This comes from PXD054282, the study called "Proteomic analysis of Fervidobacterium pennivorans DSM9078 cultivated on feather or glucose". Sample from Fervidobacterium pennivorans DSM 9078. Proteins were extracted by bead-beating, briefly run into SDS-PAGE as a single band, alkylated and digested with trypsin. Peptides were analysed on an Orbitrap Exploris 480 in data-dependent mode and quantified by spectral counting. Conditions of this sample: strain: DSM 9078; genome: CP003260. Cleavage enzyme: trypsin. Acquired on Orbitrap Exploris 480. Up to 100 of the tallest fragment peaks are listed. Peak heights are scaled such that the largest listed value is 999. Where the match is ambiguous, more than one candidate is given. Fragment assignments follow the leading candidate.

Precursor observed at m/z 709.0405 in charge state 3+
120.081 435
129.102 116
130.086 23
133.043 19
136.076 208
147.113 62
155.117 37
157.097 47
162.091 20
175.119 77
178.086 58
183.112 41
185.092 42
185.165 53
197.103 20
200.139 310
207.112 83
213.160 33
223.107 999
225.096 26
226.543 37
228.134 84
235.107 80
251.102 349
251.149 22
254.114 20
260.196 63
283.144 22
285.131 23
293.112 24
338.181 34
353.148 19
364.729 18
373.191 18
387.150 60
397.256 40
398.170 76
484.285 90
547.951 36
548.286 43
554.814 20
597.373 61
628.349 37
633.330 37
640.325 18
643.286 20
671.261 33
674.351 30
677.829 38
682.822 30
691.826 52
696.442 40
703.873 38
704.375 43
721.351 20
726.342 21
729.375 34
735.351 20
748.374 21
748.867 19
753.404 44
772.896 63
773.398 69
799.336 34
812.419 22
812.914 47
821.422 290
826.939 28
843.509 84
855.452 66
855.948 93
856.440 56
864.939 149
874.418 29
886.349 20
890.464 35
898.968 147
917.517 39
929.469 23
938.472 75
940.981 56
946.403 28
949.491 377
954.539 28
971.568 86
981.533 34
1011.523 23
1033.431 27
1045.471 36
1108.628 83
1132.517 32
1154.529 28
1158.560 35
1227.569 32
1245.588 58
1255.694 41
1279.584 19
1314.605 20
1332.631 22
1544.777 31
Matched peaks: y1 at 175.119 | y6 2+ at 364.729 | y11 2+ at 703.873 | y12 2+ at 753.404 | y13 2+ at 826.939 | y14 2+ at 855.452 | y15 2+ at 898.968 | y16 2+ at 949.491 | y16 3+ at 633.330 | b2 at 228.134 | y16-NH3 2+ at 940.981 | a2 at 200.139 | immonium F at 120.081 | immonium Y at 136.076 | y11 2+ 13C at 704.375 | y14 2+ 13C at 855.948
Best hit: NITSGFVKEYEELRNGIR (confidence 90%)
Mods: none; Molecular formula: C93H149N27O30; Calculated mass: 2124.0964 Da; Mass error: +1.6 ppm; Intensity explained: 29%; Bonds covered: 8 of 17; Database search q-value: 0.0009; Protein: Methyl-accepting chemotaxis protein (Ferpe_1352, H9UD36); Precursor neutral mass: 2124.100 Da
Further peaks fit a co-eluting peptide: SYFSPSSDFHQFVISHIK (3+, m/z 709.35): y1 at 147.113 | b2 at 251.102 | y2 at 260.196 | y3 at 397.256 | b3 at 398.170 | y4 at 484.285 | y5 at 597.373 | y6 at 696.442 | y7 at 843.509 | y8 at 971.568 | y9 at 1108.628 | y10 at 1255.694 | y13 at 1544.777